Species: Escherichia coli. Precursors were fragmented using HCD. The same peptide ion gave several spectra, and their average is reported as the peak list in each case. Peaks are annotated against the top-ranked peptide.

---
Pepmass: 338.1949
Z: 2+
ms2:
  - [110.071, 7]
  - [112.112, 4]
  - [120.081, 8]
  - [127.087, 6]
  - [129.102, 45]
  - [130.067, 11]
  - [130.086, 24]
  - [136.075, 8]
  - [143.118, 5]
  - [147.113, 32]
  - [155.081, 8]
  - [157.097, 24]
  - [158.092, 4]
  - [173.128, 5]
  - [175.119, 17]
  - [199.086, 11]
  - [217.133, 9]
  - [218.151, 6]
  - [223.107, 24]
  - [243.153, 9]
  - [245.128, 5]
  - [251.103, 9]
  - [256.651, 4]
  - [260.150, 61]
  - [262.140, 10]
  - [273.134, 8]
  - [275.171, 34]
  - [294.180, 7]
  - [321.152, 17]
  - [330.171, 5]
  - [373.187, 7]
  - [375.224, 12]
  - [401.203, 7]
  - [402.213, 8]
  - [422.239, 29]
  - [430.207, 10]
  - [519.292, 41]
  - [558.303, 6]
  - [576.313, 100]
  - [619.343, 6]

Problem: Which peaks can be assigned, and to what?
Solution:
- 147.113: y1
- 218.151: y2
- 275.171: y3
- 422.239: y4
- 519.292: y5
- 260.150: y5^2
- 576.313: y6
- 157.097: b2
- 130.086: y1-NH3
- 129.102: a2
- 127.087: GP-CO internal
- 155.081: GP internal
- 217.133: PF-CO internal
- 245.128: PF internal
- 373.187: PFGA internal
- 120.081: Imm-F

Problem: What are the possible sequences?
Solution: VGPFGAK
Estimated confidence: near certain

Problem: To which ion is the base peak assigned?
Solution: The m/z 576.313 peak is y6, meaning the last 6 residues (GPFGAK), charge 1+.

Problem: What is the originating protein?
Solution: Probable hypoxanthine oxidase XdhD (xdhD, Q46814), residues 907 to 913.